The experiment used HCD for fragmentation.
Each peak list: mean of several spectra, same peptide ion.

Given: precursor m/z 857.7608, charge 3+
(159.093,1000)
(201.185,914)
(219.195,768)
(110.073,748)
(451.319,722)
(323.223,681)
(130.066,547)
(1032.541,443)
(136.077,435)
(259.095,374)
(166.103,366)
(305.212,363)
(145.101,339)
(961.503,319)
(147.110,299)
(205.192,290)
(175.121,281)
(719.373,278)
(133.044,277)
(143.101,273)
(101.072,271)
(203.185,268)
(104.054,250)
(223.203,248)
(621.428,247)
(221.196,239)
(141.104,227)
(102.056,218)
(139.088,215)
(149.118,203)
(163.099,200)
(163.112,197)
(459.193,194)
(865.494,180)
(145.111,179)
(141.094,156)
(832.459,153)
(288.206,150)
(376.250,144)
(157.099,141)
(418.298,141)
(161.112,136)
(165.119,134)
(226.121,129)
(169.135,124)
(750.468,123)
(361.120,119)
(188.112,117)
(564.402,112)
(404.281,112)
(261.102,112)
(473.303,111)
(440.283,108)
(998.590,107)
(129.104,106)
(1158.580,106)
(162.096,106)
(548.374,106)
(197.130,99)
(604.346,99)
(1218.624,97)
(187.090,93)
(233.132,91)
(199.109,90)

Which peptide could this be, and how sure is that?
(itraq8)-PAMDLEAWC(cam)AEQDEGLK(itraq8)
Assignment confidence: very strong

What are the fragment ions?
y1 451.32 | y2 564.40 | y3 621.43 | y4 750.47 | y5 865.49 | b2 473.30 | b3 604.35 | b4 719.37 | b5 832.46 | b6 961.50 | b7 1032.54 | b8 1218.62 | internal C(cam)AE 361.12 | immonium Q 101.07 | immonium E 102.06 | immonium M 104.05 | immonium C(cam) 133.04 | immonium W 159.09 | cleaved tag 305.21

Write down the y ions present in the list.
y1, y2, y3, y4 and y5.

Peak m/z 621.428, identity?
m/z 621.428 is y3: the last 3 residues (GLK), charge 1+.

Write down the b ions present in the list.
b2, b3, b4, b5, b6, b7 and b8.

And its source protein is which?
Ribosomal RNA small subunit methyltransferase E (rsmE, P0AGL7), residues 152 to 168.